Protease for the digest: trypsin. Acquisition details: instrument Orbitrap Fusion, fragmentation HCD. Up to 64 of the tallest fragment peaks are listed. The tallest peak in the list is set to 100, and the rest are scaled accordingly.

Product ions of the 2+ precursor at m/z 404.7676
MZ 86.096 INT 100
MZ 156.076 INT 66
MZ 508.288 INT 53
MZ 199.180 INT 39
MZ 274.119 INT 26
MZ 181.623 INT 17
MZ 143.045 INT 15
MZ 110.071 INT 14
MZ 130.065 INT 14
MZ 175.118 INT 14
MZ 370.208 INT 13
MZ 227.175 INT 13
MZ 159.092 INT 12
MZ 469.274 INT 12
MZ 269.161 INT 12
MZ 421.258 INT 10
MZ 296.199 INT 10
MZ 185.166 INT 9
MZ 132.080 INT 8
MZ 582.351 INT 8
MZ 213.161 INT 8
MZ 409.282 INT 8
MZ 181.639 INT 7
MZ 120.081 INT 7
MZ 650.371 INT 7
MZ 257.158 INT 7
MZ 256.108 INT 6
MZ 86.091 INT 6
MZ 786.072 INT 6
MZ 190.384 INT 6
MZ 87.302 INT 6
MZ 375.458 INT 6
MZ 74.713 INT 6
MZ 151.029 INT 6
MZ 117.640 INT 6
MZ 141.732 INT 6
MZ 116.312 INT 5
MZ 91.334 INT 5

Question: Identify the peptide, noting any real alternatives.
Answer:
#1 ILLVTIH | 98%

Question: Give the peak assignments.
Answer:
156.076	y1+
269.161	y2+
370.208	y3+
469.274	y4+
582.351	y5+
227.175	b2+
199.180	a2+
185.166	int(LV-CO)
213.161	int(LV)
86.096	imm L/I
110.071	imm H

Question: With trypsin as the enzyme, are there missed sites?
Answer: There are none.